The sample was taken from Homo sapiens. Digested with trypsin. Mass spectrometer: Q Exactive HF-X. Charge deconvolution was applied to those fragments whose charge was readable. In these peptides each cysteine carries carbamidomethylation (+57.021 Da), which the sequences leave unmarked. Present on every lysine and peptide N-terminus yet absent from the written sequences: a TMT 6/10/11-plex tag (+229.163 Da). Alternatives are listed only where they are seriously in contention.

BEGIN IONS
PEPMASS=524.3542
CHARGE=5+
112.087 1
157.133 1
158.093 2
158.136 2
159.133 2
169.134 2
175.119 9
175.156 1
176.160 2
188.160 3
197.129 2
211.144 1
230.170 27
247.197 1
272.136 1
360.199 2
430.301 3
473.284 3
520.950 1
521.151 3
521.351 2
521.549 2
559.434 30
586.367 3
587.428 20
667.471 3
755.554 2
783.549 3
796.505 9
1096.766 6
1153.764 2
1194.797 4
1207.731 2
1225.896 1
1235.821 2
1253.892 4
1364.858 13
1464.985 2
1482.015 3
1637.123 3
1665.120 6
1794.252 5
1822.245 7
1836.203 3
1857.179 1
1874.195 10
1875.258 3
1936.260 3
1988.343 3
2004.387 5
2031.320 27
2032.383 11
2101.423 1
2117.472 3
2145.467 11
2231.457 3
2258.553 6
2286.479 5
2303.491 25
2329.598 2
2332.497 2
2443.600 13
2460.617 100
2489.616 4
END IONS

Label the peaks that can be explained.
| m/z | ion |
|---|---|
| 175.119 | y1 +R |
| 360.199 | y3 +AN |
| 473.284 | y4 +L |
| 586.367 | y5 +I |
| 796.505 | y7 +PL |
| 1153.764 | y8 +K |
| 1364.858 | y10 +PN |
| 2031.320 | y14 |
| 587.428 | b1 +K |
| 783.549 | b3 +PV |
| 1253.892 | b5 +LK |
| 1464.985 | b7 +PN |
| 1822.245 | b8 +K |
| 2032.383 | b10 +PL |
| 2145.467 | b11 +I |
| 2258.553 | b12 +L |
| 2329.598 | b13 +A |
| 158.093 | y1-17 |
| 272.136 | y2-17 |
| 559.434 | a1 |
| 755.554 | a3 |
| 1225.896 | a5 |
| 1794.252 | a8 |
| 2004.387 | a10 |
| 2117.472 | a11 |
| 520.950 | parent-17^5 |
| 169.134 | internal-PV-28 |
| 197.129 | internal-PV |
| 211.144 | internal-PL |
| 667.471 | internal-PVLK |
| 112.087 | immonium R-17 |
| 230.170 | cleaved tag |
| 521.151 | parent-17^5 isotope |
| 521.351 | parent-17^5 2nd isotope |
| 521.549 | parent-17^5 3rd isotope |

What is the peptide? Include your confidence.
KPVLKPNKPLILANR (0.99)

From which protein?
Small ribosomal subunit protein mS37 (CHCHD1, Q96BP2), residues 18 to 32.

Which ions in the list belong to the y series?
y1, y3, y4, y5, y7, y8, y10 and y14.

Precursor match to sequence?
The theoretical value, m/z 524.3541, yields a relative error of +0.2 ppm.

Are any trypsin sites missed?
No, none.